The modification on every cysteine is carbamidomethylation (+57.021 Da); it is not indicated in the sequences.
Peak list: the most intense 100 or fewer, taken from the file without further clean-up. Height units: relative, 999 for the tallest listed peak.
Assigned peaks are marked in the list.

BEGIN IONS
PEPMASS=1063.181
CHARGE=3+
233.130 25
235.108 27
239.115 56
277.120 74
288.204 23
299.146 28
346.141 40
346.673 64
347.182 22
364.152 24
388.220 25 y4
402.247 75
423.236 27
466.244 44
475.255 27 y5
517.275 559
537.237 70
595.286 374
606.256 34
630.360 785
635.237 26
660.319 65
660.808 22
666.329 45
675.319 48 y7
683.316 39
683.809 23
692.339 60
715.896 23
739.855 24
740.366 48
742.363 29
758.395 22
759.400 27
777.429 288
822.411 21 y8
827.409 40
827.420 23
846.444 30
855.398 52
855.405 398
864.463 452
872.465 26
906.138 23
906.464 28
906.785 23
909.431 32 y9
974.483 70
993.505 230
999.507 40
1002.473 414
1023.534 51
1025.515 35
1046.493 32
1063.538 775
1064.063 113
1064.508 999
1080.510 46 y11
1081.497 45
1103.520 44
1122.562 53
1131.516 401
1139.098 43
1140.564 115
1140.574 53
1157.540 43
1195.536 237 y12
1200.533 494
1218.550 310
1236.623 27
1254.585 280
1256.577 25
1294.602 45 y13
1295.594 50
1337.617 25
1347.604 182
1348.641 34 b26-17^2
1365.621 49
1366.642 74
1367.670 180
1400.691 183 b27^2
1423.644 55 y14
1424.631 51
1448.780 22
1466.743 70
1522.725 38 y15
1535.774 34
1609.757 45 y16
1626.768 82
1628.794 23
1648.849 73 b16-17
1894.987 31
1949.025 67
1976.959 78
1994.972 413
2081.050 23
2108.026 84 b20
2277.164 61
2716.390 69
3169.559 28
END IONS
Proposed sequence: LVSQ[Ammonia-loss]TGPVHAPIFTM[Oxidation]SVEVDGNSFEASGPSK [0.20]; alternatively LVSQ[Ammonia-loss]TGP[Oxidation]VHAPIFTMSVEVDGNSFEASGPSK [0.05]; alternatively LVSQ[Ammonia-loss]TGPVHAP[Oxidation]IFTMSVEVDGNSFEASGPSK [0.05]
Measured neutral mass: 3186.521 Da

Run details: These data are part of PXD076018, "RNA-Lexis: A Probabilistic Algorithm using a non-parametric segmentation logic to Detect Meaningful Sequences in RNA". Sampled organism(s): Homo sapiens. Cleaved with trypsin. Note that the instrument was Orbitrap Exploris 480. The software merged each recognised isotope cluster into one peak at charge 1.